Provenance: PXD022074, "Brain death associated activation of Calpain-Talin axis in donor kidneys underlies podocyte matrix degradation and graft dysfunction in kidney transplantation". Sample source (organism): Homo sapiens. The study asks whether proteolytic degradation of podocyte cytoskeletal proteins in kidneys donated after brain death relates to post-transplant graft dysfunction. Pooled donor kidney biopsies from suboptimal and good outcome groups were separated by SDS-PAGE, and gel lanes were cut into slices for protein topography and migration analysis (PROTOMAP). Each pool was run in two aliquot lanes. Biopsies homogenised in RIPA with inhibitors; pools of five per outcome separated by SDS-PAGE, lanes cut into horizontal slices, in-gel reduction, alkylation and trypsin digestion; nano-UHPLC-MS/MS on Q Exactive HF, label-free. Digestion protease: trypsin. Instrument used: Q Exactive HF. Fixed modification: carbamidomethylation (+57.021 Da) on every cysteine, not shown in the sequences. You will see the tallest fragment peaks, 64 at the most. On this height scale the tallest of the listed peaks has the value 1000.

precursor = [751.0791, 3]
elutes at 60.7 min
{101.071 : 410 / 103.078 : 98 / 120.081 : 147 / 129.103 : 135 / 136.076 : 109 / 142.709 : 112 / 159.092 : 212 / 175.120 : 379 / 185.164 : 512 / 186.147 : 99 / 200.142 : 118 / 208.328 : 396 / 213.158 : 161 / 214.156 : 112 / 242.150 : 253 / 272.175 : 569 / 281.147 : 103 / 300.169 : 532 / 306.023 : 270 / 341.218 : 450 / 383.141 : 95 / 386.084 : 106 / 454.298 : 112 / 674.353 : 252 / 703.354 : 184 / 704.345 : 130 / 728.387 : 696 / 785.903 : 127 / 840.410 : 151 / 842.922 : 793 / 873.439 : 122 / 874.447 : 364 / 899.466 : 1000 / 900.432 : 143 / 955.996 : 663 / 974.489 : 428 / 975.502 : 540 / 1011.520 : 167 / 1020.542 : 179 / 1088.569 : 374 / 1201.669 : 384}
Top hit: VLQLINDNTATALSYGVFRR (confidence 90%)
Mods: none
Elemental formula: C100H163N29O30
Calculated monoisotopic mass: 2250.2121 Da
Error: +1.5 ppm
Matched intensity: 50%
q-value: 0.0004
Protein's organism: Homo sapiens
Observed mass: 2250.215 Da
Order not fixed by the main ion series: V1-L2, N8-R19
Assigned peaks:
{101.071 : 410 (immonium Q) / 103.078 : 98 (unassigned) / 120.081 : 147 (immonium F) / 129.103 : 135 (unassigned) / 136.076 : 109 (immonium Y) / 142.709 : 112 (unassigned) / 159.092 : 212 (unassigned) / 175.120 : 379 (y1) / 185.164 : 512 (a2) / 186.147 : 99 (unassigned) / 200.142 : 118 (unassigned) / 208.328 : 396 (unassigned) / 213.158 : 161 (b2) / 214.156 : 112 (internal-LQ-CO) / 242.150 : 253 (internal-LQ) / 272.175 : 569 (unassigned) / 281.147 : 103 (unassigned) / 300.169 : 532 (unassigned) / 306.023 : 270 (unassigned) / 341.218 : 450 (b3) / 383.141 : 95 (unassigned) / 386.084 : 106 (unassigned) / 454.298 : 112 (b4) / 674.353 : 252 (unassigned) / 703.354 : 184 (unassigned) / 704.345 : 130 (unassigned) / 728.387 : 696 (y13++) / 785.903 : 127 (y14++) / 840.410 : 151 (unassigned) / 842.922 : 793 (y15++) / 873.439 : 122 (unassigned) / 874.447 : 364 (unassigned) / 899.466 : 1000 (y16++) / 900.432 : 143 (unassigned) / 955.996 : 663 (y17++) / 974.489 : 428 (unassigned) / 975.502 : 540 (unassigned) / 1011.520 : 167 (y18-NH3++) / 1020.542 : 179 (unassigned) / 1088.569 : 374 (unassigned) / 1201.669 : 384 (unassigned)}